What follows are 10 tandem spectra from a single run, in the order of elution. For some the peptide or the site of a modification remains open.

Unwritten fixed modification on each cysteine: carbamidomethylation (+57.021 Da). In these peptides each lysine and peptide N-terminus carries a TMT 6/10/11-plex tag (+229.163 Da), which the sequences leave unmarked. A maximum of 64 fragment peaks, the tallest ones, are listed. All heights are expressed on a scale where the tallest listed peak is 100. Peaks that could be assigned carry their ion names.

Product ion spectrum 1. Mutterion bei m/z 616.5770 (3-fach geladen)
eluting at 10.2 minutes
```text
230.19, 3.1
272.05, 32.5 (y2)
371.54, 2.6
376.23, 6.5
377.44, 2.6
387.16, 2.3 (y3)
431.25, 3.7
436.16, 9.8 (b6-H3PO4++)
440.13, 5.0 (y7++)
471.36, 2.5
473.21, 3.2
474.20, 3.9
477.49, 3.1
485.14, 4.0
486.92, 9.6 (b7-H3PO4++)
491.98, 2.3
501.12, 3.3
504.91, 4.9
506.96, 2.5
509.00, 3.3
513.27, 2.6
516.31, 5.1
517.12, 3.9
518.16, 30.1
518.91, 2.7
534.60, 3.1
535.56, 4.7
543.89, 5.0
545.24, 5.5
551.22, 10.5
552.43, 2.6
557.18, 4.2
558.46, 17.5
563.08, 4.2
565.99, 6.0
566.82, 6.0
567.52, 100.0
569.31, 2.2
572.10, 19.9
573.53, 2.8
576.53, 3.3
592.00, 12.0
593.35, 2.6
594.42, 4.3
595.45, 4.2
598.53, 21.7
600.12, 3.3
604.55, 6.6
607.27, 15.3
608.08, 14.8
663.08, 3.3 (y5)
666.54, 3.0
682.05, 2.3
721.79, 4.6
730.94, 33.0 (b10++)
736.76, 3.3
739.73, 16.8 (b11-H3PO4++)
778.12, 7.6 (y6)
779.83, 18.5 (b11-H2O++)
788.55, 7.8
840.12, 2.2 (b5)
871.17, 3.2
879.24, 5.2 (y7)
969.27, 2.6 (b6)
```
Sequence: EAS(+79.97)ENETDM(+15.99)EDPR - very likely
Chemical formula: C66[13C]4H112N18[15N]O35PS
Matched intensity: 27%
Protein match: Nesprin-2 (SYNE2, Q8WXH0)
Organism: Homo sapiens

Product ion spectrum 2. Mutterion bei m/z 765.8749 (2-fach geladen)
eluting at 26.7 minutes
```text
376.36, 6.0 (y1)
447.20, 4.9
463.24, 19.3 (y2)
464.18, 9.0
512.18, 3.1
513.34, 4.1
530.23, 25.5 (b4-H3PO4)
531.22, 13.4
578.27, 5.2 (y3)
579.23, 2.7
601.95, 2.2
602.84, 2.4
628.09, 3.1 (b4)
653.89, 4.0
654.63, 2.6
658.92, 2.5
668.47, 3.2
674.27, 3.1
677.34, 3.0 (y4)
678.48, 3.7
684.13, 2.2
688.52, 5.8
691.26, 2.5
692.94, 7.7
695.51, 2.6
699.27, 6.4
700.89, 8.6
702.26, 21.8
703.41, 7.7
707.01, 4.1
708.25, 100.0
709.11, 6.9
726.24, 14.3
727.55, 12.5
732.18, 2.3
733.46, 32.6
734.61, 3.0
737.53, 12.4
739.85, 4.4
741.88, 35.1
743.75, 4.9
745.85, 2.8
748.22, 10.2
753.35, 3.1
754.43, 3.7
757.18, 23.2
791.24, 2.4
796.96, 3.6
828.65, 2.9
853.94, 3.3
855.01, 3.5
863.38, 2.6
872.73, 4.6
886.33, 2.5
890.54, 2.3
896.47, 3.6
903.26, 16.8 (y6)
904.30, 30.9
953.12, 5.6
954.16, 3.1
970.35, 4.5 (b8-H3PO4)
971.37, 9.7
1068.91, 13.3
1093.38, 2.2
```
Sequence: SGSS(+79.97)PEVDSK - likely; SGS(+79.97)SPEVDSK - long shot; S(+79.97)GSSPEVDSK - long shot
Protein match: Serine/arginine repetitive matrix protein 2 (SRRM2, Q9UQ35)
Organism: Homo sapiens

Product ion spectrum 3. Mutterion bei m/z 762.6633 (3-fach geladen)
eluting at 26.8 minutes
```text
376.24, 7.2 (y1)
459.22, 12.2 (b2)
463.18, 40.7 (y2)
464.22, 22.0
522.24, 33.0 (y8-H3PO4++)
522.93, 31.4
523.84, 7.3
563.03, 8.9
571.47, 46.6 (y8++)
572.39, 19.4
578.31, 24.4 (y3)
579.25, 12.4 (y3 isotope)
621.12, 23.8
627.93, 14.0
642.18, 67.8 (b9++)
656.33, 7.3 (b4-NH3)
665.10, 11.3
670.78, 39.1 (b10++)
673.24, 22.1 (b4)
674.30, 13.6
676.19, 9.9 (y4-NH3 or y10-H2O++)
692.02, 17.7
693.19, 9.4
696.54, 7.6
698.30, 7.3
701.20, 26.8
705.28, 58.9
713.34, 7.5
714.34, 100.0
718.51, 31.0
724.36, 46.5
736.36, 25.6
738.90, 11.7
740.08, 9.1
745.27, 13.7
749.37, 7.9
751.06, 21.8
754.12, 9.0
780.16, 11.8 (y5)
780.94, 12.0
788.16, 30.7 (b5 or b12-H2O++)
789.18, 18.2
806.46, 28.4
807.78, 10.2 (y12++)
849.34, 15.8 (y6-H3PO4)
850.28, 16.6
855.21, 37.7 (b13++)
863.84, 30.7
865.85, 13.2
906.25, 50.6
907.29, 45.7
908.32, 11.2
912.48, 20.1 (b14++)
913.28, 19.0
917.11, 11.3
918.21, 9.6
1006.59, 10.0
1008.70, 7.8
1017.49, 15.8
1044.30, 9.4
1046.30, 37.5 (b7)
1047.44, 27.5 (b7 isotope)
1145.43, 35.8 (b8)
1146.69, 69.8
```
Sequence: NDVDDEEVHGS(+79.97)SDDSK - likely; NDVDDEEVHGSS(+79.97)DDSK - long shot
Protein match: Centromere protein C (CENPC, Q03188)
Organism: Homo sapiens

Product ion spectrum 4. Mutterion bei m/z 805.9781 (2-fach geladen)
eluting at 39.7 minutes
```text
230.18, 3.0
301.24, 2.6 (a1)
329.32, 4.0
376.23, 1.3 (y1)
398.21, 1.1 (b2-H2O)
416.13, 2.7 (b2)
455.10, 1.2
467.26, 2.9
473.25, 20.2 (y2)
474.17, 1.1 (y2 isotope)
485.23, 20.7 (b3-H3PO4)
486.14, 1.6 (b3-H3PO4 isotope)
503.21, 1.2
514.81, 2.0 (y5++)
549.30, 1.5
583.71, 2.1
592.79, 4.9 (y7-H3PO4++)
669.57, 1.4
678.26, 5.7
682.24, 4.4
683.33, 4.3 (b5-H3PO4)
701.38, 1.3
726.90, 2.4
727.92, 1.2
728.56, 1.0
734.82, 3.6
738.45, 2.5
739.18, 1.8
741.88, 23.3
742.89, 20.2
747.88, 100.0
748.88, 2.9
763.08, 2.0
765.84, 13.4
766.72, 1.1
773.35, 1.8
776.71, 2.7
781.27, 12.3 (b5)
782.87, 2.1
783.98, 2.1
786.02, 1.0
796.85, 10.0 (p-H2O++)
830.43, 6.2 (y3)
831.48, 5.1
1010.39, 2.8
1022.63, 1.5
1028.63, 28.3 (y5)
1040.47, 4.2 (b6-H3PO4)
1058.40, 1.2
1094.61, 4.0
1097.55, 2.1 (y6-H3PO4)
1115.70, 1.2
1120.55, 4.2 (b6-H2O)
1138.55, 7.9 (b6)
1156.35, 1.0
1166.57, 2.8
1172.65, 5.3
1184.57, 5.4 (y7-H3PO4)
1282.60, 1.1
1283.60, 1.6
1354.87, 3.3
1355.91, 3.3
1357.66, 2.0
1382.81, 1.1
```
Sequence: VSS(+79.97)PTKPK - very likely
Chemical formula: C61[13C]12H127N13[15N]3O21P
Matched intensity: 36%
Protein match: General transcription factor 3C polypeptide 2 (GTF3C2, Q8WUA4)
Organism: Homo sapiens

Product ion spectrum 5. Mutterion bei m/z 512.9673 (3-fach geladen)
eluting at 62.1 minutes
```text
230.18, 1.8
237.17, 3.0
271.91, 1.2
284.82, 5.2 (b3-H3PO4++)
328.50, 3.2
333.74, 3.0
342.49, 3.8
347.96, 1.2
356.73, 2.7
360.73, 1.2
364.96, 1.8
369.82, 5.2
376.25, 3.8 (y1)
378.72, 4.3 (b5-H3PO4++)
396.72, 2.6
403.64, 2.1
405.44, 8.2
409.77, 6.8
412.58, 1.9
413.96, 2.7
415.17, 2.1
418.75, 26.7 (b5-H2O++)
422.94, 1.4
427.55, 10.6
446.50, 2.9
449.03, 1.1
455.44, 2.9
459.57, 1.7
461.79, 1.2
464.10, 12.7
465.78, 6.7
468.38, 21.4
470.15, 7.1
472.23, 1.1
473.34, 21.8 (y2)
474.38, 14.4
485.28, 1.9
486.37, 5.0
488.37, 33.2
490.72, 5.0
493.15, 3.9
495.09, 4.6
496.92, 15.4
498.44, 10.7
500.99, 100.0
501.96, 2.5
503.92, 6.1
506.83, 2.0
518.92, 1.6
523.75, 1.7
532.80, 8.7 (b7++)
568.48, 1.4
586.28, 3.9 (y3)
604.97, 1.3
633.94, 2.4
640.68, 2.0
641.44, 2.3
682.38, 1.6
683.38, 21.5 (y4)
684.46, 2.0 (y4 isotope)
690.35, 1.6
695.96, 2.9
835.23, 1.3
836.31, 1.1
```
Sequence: RLS(+79.97)STPLPK - very likely
Chemical formula: C60[13C]8H120N15[15N]2O20P
Matched intensity: 22%
Protein match: Centriole and centriolar satellite protein OFD1 (OFD1, O75665)
Organism: Homo sapiens

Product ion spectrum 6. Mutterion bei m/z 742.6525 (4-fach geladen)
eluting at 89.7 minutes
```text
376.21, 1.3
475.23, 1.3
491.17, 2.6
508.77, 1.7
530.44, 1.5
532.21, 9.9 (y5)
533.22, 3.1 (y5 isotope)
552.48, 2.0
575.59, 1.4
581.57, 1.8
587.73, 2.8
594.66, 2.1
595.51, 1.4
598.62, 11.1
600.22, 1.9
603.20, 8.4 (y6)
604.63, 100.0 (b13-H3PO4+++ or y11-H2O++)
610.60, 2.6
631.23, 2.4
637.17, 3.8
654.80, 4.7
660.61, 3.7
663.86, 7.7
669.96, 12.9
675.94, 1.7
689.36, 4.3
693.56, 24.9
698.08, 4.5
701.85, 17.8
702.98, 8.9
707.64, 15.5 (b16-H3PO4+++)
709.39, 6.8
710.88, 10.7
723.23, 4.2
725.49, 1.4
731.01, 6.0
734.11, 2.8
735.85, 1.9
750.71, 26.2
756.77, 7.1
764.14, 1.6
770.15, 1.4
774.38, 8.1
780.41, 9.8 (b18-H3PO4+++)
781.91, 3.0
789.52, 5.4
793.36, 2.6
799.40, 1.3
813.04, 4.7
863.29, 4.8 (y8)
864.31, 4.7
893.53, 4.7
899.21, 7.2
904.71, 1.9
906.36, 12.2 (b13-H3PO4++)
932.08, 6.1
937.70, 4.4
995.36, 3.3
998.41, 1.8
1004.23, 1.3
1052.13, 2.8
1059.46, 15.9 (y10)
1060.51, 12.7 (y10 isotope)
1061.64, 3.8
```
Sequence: GVTIPYRPKPSSS(+79.97)PVIFAGGQDR - likely; GVTIPYRPKPSS(+79.97)SPVIFAGGQDR - long shot; GVTIPYRPKPS(+79.97)SSPVIFAGGQDR - long shot
Protein match: Poly(rC)-binding protein 2 (PCBP2, Q15366)
Organism: Homo sapiens

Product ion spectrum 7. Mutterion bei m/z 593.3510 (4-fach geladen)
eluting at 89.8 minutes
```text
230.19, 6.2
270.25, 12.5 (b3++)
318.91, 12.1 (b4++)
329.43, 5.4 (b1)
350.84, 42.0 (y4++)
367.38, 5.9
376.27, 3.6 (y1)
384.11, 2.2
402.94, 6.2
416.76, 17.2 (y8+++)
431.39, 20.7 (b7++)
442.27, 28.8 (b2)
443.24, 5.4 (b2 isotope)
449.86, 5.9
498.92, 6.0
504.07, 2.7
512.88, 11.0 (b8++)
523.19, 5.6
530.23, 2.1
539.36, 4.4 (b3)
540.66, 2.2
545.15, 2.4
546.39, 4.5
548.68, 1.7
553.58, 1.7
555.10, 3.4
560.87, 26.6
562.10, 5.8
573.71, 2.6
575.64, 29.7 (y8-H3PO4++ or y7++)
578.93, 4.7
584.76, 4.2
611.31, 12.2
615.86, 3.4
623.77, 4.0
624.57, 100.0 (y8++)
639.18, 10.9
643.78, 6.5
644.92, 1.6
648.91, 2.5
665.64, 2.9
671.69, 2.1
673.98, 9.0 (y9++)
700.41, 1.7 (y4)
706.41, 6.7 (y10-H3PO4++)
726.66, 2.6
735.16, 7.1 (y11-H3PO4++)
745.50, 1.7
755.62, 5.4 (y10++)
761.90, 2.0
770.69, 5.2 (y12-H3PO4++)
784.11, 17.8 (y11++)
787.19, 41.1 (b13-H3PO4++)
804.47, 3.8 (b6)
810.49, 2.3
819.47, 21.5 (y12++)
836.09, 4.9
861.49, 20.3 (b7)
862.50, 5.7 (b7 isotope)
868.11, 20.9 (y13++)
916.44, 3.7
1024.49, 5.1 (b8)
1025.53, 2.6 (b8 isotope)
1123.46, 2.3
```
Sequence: VLPPPAGYVPIRT(+79.97)PARK - near certain
Chemical formula: C102[13C]8H183N26[15N]2O27P
Matched intensity: 74%
Protein match: Splicing factor 3B subunit 1 (SF3B1, O75533)
Organism: Homo sapiens

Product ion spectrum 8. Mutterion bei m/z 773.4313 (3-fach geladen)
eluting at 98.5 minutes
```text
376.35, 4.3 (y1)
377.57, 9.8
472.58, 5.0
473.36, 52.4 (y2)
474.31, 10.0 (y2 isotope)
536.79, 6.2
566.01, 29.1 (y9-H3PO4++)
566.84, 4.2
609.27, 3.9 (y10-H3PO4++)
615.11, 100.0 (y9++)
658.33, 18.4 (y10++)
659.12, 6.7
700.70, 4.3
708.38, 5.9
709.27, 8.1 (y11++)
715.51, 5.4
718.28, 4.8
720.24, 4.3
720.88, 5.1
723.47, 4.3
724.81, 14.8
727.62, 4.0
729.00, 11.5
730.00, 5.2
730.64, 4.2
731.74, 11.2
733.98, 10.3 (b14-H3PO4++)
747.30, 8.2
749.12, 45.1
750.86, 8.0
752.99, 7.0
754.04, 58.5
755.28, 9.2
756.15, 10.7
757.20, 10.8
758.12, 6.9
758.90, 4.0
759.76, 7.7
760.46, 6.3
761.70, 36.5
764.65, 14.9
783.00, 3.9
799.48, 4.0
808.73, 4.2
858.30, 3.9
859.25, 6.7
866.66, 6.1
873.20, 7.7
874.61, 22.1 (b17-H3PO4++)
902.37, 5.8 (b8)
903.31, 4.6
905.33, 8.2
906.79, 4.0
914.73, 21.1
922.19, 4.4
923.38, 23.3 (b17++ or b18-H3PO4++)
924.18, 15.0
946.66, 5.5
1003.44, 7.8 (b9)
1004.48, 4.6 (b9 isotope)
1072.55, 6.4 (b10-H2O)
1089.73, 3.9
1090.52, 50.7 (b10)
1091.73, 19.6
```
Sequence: ALSSGGSITSPPLS(+79.97)PALPK - very likely
Chemical formula: C95[13C]8H175N22[15N]2O33P
Matched intensity: 43%
Protein match: GRB10-interacting GYF protein 2 (GIGYF2, Q6Y7W6)
Organism: Homo sapiens

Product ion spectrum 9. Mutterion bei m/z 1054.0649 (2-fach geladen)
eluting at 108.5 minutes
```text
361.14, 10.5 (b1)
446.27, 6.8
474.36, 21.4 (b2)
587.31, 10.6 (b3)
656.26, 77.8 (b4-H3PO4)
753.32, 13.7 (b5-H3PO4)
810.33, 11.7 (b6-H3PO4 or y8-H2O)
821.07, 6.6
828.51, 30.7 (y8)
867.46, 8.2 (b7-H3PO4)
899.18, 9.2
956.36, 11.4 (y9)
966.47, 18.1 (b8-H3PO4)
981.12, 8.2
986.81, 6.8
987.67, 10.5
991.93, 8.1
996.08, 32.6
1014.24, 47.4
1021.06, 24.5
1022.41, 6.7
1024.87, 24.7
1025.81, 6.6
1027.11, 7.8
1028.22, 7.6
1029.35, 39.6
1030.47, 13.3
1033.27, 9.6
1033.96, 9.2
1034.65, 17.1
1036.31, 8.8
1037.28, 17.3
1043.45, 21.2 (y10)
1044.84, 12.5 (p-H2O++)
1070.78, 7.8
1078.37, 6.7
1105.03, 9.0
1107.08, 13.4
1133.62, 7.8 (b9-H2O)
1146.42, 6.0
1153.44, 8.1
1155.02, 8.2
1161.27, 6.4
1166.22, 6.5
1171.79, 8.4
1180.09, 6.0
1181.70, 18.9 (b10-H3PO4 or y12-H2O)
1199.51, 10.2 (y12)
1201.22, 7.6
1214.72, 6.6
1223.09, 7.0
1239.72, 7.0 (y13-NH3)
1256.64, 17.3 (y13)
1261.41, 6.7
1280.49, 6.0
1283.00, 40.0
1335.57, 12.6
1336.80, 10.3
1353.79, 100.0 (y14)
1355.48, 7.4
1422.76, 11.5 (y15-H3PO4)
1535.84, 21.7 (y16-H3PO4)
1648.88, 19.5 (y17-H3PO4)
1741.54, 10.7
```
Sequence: MLLS(+79.97)PGGVSQPLTASLAR - near certain
Chemical formula: C86[13C]4H157N23[15N]O29PS
Matched intensity: 47%
Protein match: Coiled-coil domain-containing protein 137 (CCDC137, Q6PK04)
Organism: Homo sapiens

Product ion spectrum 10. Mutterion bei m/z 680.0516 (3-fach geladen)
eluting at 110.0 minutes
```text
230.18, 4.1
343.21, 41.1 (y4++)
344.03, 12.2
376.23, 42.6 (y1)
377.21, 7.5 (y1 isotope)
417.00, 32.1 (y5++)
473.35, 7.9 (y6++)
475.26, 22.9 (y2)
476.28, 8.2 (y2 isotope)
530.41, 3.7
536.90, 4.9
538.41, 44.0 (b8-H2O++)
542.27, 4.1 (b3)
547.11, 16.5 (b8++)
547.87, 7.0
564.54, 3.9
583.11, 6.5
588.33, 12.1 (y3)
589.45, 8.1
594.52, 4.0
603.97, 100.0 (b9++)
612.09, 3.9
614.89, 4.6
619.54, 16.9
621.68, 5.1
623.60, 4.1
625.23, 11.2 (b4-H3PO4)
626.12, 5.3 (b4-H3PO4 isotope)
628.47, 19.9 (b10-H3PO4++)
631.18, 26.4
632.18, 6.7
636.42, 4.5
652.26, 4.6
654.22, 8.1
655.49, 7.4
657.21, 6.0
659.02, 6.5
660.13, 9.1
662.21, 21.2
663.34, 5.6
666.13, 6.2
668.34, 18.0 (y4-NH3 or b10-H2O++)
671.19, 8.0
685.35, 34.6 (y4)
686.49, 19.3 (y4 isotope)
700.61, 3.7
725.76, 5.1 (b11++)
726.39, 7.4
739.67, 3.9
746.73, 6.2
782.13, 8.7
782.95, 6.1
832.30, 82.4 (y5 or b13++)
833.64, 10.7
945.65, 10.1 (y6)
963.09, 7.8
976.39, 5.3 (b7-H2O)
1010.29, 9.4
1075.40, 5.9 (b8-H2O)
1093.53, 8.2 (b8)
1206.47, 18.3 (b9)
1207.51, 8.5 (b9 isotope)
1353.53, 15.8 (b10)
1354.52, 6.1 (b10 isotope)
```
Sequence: NPTT(+79.97)PSSVIFPLVK - toss-up; NPTTPS(+79.97)SVIFPLVK - long shot; NPTTPSS(+79.97)VIFPLVK - long shot
Protein match: Mis18-binding protein 1 (MIS18BP1, Q6P0N0)
Organism: Homo sapiens

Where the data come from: Origin (species): Homo sapiens. The study examines how short (3 h) amino acid withdrawal remodels the phosphoproteome of cytosolic and nuclear fractions of HEK293T cells. Fractionated samples from fed and starved cells were combined by TMT labelling, enriched for phosphopeptides and split into high-pH fractions. Conditions of this sample: strain: HEK293T; material: cells; extract: phosphopeptide enrichment (Fe-NTA); fraction: 1. Proteins were proteolysed with trypsin. Instrument: Orbitrap Fusion Lumos (fragmentation by CID). Expect fragment mass errors of up to 0.5 m/z.